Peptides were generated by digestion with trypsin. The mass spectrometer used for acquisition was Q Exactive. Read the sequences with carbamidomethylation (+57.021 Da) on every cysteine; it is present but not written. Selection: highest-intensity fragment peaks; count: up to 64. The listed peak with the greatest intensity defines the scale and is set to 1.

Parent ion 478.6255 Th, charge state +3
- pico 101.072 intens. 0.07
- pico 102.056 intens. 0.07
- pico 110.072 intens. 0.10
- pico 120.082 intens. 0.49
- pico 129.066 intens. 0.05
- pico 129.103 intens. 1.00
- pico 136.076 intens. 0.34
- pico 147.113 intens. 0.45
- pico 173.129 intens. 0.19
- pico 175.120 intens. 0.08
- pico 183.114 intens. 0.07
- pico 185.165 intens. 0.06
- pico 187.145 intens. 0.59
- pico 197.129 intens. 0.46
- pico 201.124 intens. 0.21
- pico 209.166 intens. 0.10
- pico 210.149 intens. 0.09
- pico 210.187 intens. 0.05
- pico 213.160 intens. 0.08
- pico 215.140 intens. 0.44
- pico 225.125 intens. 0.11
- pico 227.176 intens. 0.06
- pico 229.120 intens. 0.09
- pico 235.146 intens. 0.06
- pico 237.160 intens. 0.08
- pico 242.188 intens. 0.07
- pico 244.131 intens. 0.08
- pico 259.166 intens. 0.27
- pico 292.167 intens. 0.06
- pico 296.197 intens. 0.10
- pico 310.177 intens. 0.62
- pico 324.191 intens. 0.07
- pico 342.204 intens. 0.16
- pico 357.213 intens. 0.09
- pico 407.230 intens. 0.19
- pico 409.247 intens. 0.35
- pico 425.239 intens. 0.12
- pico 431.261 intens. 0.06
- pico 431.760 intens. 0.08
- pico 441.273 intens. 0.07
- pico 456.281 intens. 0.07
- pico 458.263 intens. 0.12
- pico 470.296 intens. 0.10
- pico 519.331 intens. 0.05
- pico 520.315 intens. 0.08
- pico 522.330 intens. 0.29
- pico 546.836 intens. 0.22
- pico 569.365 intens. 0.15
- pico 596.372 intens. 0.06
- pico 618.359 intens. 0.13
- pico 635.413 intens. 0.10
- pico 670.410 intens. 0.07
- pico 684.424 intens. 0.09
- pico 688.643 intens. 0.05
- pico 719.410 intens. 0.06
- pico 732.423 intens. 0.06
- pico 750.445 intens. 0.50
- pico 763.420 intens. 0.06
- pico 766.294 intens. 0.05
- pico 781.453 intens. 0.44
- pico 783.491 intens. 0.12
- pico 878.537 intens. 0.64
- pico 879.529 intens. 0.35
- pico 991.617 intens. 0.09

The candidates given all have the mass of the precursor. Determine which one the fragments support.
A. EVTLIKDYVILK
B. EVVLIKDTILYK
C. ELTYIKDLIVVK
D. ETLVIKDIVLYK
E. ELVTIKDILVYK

Choice E, ELVTIKDILVYK. How many b and y ions match? 8 for A, 4 for B, 3 for C, 8 for D and 12 for E.

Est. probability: 99%
Ion assignments: a1 (102.056) | y1-18 (129.103) | imm(Y) (136.076) | y1 (147.113) | internal VT-28 (173.129) | internal VT-18 (183.114) | internal LV-28 (185.165) | internal VT (201.124) | internal LV (213.160) | a2 (215.140) | b2-18 (225.125) | internal IL (227.176) | internal DI (229.120) | internal IK (242.188) | internal KD (244.131) | y2-18 (292.167) | y2 (310.177) | b3-18 (324.191) | b3 (342.204) | internal IKD (357.213) | y3 (409.247) | b4-18 (425.239) | y7-17^2+ (431.261) | internal DILV (441.273) | internal TIKD (458.263) | internal IKDI (470.296) | y4 (522.330) | y9^2+ (546.836) | y10^2+ (596.372) | y5 (635.413) | b6 (684.424) | y6-18 (732.423) | y6 (750.445) | b7-18 (781.453) | y7 (878.537) | y8 (991.617)